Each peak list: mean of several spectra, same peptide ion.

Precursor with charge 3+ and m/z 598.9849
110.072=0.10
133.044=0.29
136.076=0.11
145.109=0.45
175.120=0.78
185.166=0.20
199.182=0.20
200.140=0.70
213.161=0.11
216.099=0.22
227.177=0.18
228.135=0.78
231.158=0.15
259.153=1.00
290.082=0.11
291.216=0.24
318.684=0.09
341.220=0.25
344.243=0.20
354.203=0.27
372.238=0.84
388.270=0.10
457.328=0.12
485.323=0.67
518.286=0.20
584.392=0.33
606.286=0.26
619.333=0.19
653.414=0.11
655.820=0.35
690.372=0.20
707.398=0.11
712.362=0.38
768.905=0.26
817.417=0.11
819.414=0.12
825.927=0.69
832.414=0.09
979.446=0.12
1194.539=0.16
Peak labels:
- y1 +R, 175.120
- y5²⁺, 318.684
- y6 +A, 707.398
- y6²⁺, 354.203
- y10²⁺, 606.286
- y11²⁺ +V, 655.820
- y12²⁺ +I, 712.362
- y13²⁺ +I, 768.905
- b1 +[iTRAQ4plex]-N, 259.153
- b2 +I, 372.238
- b3 +I, 485.323
- b4 +V, 584.392
- y4-NH3, 518.286
- y5-NH3, 619.333
- y6-NH3, 690.372
- y7-NH3, 819.414
- y8-NH3, 979.446
- y10-NH3, 1194.539
- b5-H2O, 653.414
- a1, 231.158
- a2, 344.243
- a3, 457.328
- int(IV-CO), 185.166
- int(II-CO), 199.182
- int(IV), 213.161
- int(SQ), 216.099
- int(II), 227.177
- int(C[Carbamidomethyl]E), 290.082
- immonium C(cam), 133.044
- cleaved tag, 145.109
Call: [iTRAQ4plex]-NIIVSQC[Carbamidomethyl]EATGFRR
Estimated probability: 0.99
Modified residues: an iTRAQ 4-plex tag on the N-terminus and carbamidomethylation on C7
Formula: C73[13C]3H127N24[15N]O23S
Backbone bonds with an ion: 7 of 13
Protein: Aminopeptidase N (M1AAP, O96935)
Position in protein: 312-325
Residues whose order the peaks leave open: S5-E8, T10-R13

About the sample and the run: This one is from Plasmodium falciparum. Fragmentation mode: HCD.